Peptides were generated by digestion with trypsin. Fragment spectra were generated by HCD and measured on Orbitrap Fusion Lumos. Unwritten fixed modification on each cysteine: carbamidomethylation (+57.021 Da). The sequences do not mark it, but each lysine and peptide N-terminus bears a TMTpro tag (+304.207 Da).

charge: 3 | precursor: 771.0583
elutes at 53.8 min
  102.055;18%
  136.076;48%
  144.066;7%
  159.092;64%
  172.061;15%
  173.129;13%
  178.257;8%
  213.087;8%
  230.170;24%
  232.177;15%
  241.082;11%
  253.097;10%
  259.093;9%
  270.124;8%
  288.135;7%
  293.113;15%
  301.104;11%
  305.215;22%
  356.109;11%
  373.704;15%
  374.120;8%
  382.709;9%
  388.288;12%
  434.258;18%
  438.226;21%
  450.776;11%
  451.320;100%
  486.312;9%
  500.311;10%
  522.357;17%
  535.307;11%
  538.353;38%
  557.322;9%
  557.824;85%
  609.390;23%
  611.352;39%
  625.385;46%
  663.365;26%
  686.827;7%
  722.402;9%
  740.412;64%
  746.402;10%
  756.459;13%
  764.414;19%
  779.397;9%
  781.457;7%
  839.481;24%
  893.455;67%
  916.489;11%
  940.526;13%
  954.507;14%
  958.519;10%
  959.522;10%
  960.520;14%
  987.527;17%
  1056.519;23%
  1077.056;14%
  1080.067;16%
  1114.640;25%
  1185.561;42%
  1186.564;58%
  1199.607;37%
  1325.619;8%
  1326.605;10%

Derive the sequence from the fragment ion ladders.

Precursor (3+) at m/z 771.0583: neutral mass 2310.153 Da.

y ladder from the C-terminus, baseline water + proton = 19.018:
y1 451.320: +432.302 = K(+304.21)
y2 538.353: +87.033 = S
y3 625.385: +87.032 = S
y4 740.412: +115.027 = D
y5 839.481: +99.069 = V
y6 940.526: +101.045 = T
The whole peptide (MH+) lies 1370.63 above the last y ion, matching residues left unassigned

b ladder from the N-terminus, baseline proton = 1.007:
b1 434.258: +433.251 = E with the terminal +304.21
b2 535.307: +101.049 = T
b3 663.365: +128.058 = Q
b4 764.414: +101.049 = T
b5 893.455: +129.041 = E
b6 1056.519: +163.064 = Y
b7 1185.561: +129.042 = E

Given the precursor mass, the b ion at 1185.561 and the y ion at 940.526 break bonds that are 186.08 apart: W

The peptide ETQTEYEWTVDSSK is the match, with a theoretical mass of 2310.151 Da.

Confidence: confident, 99%
Fragment assignments: {"451.320": "y1", "893.455": "b5", "159.092": "imm(W)", "740.412": "y4", "1186.564": "b7 isotope", "136.076": "imm(Y)", "625.385": "y3", "1185.561": "b7", "538.353": "y2", "663.365": "b3", "839.481": "y5", "1056.519": "b6", "305.215": "cleaved tag", "764.414": "b4", "434.258": "b1", "102.055": "imm(E)", "293.113": "int EY", "940.526": "y6", "535.307": "b2", "746.402": "b4-H2O", "722.402": "y4-H2O", "270.124": "int WT-H2O", "288.135": "int WT"}